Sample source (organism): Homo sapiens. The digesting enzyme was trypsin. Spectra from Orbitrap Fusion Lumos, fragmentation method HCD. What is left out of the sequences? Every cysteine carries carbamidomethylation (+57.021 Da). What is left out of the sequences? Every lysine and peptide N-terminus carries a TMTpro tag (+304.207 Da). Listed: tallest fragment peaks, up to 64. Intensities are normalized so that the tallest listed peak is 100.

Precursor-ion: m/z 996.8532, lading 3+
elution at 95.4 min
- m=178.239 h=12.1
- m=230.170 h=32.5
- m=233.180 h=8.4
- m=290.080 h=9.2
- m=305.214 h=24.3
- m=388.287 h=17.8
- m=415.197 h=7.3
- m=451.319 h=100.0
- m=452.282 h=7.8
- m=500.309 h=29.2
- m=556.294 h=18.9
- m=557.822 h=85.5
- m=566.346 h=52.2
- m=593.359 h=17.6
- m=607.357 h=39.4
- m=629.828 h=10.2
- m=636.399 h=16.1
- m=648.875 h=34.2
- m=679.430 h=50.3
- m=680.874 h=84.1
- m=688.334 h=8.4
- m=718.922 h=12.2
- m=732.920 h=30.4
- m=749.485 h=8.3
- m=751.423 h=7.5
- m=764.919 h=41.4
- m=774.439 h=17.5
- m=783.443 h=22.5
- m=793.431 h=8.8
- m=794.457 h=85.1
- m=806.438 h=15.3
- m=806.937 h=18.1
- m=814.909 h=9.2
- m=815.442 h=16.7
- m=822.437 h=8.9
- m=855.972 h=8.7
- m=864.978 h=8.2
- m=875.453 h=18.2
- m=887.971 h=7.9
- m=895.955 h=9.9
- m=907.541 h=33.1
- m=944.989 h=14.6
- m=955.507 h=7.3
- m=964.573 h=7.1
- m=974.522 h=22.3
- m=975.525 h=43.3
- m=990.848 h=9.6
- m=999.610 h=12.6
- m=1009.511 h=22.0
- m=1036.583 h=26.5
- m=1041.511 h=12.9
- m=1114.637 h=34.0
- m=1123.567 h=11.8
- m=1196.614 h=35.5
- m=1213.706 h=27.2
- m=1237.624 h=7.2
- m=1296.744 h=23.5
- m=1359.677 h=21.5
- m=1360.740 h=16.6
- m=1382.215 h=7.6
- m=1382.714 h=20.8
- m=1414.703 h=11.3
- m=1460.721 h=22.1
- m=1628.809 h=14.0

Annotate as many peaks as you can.
451.319 = y1, 566.346 = y2, 679.430 = y3, 794.457 = y4, 907.541 = y5, 1036.583 = y6, 1196.614 = y7, 1359.677 = y8, 1460.721 = y9, 1628.809 = y11, 814.909 = y11^2+, 452.282 = b1, 999.610 = b3, 500.309 = b3^2+, 1114.637 = b4, 557.822 = b4^2+, 1213.706 = b5, 607.357 = b5^2+, 1360.740 = b6, 680.874 = b6^2+, 764.919 = b8^2+, 815.442 = b9^2+, 1041.511 = b12^2+, 1296.744 = b6-CH4SO, 806.438 = b9-H2O^2+, 887.971 = b10-H2O^2+, 975.525 = precursor-CH4SO^3+, 990.848 = precursor-H2O^3+, 290.080 = internal CE, 415.197 = internal VM(ox)PA, 305.214 = whole tag, 806.937 = b9-H2O^2+ isotope

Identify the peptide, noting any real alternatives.
FKDDVM(ox)PATYCEIDLDK - 99%

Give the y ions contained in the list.
y1, y2, y3, y4, y5, y6, y7, y8, y9 and y11.

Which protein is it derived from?
Transmembrane 9 superfamily member 3 (TM9SF3, Q9HD45), residues 98 to 114.

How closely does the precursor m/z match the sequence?
With a calculated m/z of 996.8553, the error comes to -2.1 ppm.